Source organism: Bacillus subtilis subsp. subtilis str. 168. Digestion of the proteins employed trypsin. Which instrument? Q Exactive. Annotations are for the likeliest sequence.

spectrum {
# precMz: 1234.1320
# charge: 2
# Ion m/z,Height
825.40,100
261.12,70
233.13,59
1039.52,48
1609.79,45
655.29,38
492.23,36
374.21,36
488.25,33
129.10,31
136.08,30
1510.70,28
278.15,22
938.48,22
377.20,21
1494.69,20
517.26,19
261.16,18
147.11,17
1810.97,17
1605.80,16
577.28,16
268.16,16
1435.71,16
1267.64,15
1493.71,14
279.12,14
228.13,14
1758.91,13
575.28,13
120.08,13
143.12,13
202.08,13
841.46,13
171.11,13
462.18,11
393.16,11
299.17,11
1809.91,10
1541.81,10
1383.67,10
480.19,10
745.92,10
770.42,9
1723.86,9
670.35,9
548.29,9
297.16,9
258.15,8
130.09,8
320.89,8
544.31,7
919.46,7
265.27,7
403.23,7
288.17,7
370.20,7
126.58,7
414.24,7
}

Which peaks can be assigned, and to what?
147.11  y1 +K
377.20  y3 +TE
492.23  y4 +D
655.29  y5 +Y
825.40  y7 +GI
938.48  y8 +I
1039.52  y9 +T
1267.64  y11 +DI
1609.79  y14 +VQD
1809.91  y16 +SL
171.11  b2 +VA
268.16  b3 +P
544.31  b5 +YL
129.10  y1-H2O
130.09  y1-NH3
258.15  y2-H2O
1493.71  y13-NH3
841.46  b8-NH3
143.12  a2
202.08  internal NS
228.13  internal LN
233.13  internal PY-CO
261.12  internal PY
374.21  internal PYL
414.24  internal NSLV
488.25  internal PYLN
136.08  Y immonium

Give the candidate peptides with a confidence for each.
* VAPYLNSLVQDDITIGIYDTEK (almost certain)

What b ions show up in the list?
b2, b3 and b5.

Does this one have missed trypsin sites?
Missed cleavages: none.

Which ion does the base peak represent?
The m/z 825.40 peak is y7, meaning the last 7 residues (GIYDTEK), charge 1+.